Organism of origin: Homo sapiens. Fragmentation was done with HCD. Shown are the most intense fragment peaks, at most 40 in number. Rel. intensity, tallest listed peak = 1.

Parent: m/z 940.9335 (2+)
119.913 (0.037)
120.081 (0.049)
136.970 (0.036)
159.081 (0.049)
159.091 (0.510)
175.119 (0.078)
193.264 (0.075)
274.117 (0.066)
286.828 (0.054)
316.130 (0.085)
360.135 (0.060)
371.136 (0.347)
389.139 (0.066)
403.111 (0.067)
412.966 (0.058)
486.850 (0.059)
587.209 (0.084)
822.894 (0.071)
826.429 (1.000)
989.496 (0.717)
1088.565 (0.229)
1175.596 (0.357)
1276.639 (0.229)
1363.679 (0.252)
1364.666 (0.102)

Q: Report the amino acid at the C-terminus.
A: Arginine (R).

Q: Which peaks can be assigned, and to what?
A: 175.119 = y1, 826.429 = y7, 989.496 = y8, 1088.565 = y9, 1175.596 = y10, 1276.639 = y11, 1363.679 = y12, 371.136 = b3-H2O, 587.209 = b5-H2O, 274.117 = int(SW), 316.130 = int(WE), 120.081 = Imm-F, 159.091 = Imm-W

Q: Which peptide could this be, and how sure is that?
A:
* DSWESTSVYPNGHFVR (confidence 0.99)